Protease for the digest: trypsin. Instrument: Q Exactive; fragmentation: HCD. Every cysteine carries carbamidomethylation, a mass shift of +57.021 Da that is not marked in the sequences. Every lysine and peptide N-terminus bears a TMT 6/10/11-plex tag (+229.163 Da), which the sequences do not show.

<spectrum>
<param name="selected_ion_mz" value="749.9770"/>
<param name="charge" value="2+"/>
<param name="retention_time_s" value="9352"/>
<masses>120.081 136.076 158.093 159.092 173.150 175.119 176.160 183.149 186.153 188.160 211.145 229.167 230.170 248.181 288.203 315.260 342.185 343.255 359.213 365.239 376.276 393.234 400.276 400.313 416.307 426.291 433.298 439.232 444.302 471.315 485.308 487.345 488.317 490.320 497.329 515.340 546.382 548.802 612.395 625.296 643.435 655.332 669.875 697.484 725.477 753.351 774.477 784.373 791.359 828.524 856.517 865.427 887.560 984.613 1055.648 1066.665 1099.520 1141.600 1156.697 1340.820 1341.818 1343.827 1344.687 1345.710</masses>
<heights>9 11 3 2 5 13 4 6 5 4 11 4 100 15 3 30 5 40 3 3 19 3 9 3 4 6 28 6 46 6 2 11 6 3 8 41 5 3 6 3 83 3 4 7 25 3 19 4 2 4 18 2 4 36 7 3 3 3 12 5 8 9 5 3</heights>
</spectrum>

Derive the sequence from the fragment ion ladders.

Converting the precursor at m/z 749.9770 (2+) to neutral mass gives 1497.939 Da.

y-ion series, C-terminus onward, starting at 19.018 (water plus a proton):
y1 376.276: +357.258 = K(+229.16)
y2 433.298: +57.022 = G
y3 546.382: +113.084 = L/I
y4 643.435: +97.053 = P
y5 774.477: +131.042 = M
y6 887.560: +113.083 = L/I
y7 984.613: +97.053 = P
y8 1055.648: +71.035 = A
y9 1156.697: +101.049 = T
From the final y ion to the full peptide (MH+): 342.25 = L/I with the terminal +229.16

b ions read from the N-terminal end; the starting point is a proton (1.007):
b1 343.255: +342.248 = L/I with the terminal +229.16
b2 444.302: +101.047 = T
b3 515.340: +71.038 = A
b4 612.395: +97.055 = P
b5 725.477: +113.082 = L/I
b6 856.517: +131.040 = M

Peptide matched to the spectrum: ITAPLMPLGK, computed mass 1497.936 Da. The steps do not tell L from I, so the letters chosen there are not shown by the ladders.

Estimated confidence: 0.99
Fragment annotation: 376.276 is y1; 433.298 is y2; 546.382 is y3; 643.435 is y4; 774.477 is y5; 887.560 is y6; 984.613 is y7; 1055.648 is y8; 1156.697 is y9; 343.255 is b1; 444.302 is b2; 515.340 is b3; 612.395 is b4; 725.477 is b5; 856.517 is b6; 426.291 is b2-H2O; 497.329 is b3-H2O; 315.260 is a1; 416.307 is a2; 487.345 is a3; 697.484 is a5; 828.524 is a6; 183.149 is int PL-CO; 211.145 is int PL; 342.185 is int PLM; 230.170 is intact tag